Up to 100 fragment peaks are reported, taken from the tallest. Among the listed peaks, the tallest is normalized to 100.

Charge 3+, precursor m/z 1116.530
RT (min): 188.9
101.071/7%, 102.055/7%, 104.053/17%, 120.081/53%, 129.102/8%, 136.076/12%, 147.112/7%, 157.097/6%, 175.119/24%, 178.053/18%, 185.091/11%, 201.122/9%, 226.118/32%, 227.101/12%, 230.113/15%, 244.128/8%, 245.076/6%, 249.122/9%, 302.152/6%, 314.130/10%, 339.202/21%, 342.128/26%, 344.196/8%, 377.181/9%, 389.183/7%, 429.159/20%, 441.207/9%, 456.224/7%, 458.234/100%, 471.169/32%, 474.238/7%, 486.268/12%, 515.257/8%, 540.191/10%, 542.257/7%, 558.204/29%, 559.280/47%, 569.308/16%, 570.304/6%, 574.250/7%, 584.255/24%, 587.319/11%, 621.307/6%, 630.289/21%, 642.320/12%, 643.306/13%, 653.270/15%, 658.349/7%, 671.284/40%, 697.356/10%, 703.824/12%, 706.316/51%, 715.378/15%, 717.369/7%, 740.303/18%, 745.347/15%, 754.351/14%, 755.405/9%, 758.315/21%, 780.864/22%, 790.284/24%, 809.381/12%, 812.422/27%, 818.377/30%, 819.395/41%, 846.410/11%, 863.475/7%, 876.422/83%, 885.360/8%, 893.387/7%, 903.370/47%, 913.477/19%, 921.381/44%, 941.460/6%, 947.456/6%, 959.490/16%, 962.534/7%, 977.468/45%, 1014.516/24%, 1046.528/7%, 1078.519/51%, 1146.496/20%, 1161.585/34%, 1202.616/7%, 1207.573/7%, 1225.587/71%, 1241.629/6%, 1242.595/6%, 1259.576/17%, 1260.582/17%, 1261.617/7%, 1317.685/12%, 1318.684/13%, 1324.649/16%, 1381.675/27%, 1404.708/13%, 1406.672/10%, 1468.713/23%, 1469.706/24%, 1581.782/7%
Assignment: SPEDELSYPQLFTAGMLSGVFTTGIM(ox)TPGER, very high
Modified residues: oxidation on M26; Molecular formula: C147H227N35O50S2; Calculated monoisotopic mass: 3346.5737 Da; Matched intensity: 76%; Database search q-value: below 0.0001; From protein: Mitochondrial carnitine/acylcarnitine carrier protein (Slc25a20, Q9Z2Z6); Order not shown by the fragments: S1-P2, P9-Q10, F12-M16, P28-E30
Identified fragments: Imm-Q (101.071), Imm-E (102.055), Imm-M (104.053), Imm-F (120.081), Imm-Y (136.076), a2 (157.097), y1 (175.119), b2 (185.091), LS internal (201.122), PQ internal (226.118), PE internal (227.101), TAG internal (230.113), SGV internal (244.128), ED internal (245.076), FT internal (249.122), GML internal (302.152), b3 (314.130), PQL internal (339.202), PED internal (342.128), FTAG internal (377.181), YPQ internal (389.183), b4 (429.159), y4-NH3 (441.207), y4 (458.234), PEDE internal (471.169), PQLF internal (486.268), b5-H2O (540.191), y5-NH3 (542.257), b5 (558.204), y5 (559.280), PEDEL internal (584.255), PQLFT internal (587.319), y6-CH4SO (642.320), b6-H2O (653.270), PQLFTA internal (658.349), b6 (671.284), y6 (706.316), b7-H2O (740.303), y7-CH4SO (755.405), b7 (758.315), y8-CH4SO (812.422), y7 (819.395), y8 (876.422), a8 (893.387), b8-H2O (903.370), b8 (921.381), y9 (977.468), y10-CH4SO (1014.516), y10 (1078.519), b10 (1146.496), y11-CH4SO (1161.585), y11-H2O (1207.573), y11 (1225.587), b11 (1259.576), b11 M+1 (1260.582), y12 (1324.649), y13 (1381.675), y14-CH4SO (1404.708), y14 (1468.713), y14 M+1 (1469.706), y15 (1581.782)

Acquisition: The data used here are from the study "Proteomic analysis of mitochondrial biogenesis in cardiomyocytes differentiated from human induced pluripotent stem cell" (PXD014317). The study covers Homo sapiens and Mus musculus. Digestion enzyme: trypsin. Instrument of acquisition: Q Exactive.